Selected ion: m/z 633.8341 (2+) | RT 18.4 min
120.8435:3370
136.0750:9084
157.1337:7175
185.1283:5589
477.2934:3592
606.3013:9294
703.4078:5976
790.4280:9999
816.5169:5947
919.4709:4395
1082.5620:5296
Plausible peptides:
1. ALYESGATDIVK (high)
PTMs: none | Molecular formula: C56H91N13O20 | Theoretical neutral mass: 1265.6503 Da | Bonds covered: 4 of 11 | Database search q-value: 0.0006 | Source protein: Sugar-binding transcriptional regulator (CPZ25_000515, A0A4P9C3H7) | Organism: Eubacterium maltosivorans | Neutral mass: 1265.654 Da | Order not shown by the fragments: A1-L2, G6-K12
Marked peaks: 136.0750 imm Y, 157.1337 a2, 185.1283 b2, 703.4078 y7, 790.4280 y8, 919.4709 y9

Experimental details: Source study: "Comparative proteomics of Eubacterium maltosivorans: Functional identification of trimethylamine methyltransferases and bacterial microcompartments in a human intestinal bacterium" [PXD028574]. The biological material was derived from Eubacterium maltosivorans. Experimental condition: material: cells; medium: basal medium with 2.5 g/L peptone and 2.5 g/L yeast extract; time: late exponential phase. Digest: trypsin. Recorded with HCD fragmentation (instrument: Orbitrap Exploris 480).